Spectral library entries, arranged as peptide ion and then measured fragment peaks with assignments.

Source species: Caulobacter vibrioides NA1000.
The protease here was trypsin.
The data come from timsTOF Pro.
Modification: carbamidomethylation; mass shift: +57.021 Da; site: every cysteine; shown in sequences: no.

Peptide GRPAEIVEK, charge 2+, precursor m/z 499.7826
[998.56,100] = precursor
[723.41,18] = b7
[624.34,17] = b6
[511.26,16] = b5
[852.46,16] = b8
[999.49,11]
[729.41,9]
[695.42,7] = a7
[596.35,6] = a6
[824.46,5] = a8
[785.44,5] = y7
[869.47,4]
[258.14,3] = y2-H2O
[375.22,3] = y3
[276.15,3] = y2
[601.34,2]
[491.28,2]
[271.11,2]
[240.13,2]
[488.30,2] = y4
[490.78,1] = precursor-H2O^2
[743.35,1]
[742.43,1]
[702.42,1]
[510.28,1]
[197.10,1] = b2-NH3
[494.23,1] = b5-NH3
[701.41,1]
Confidence: secure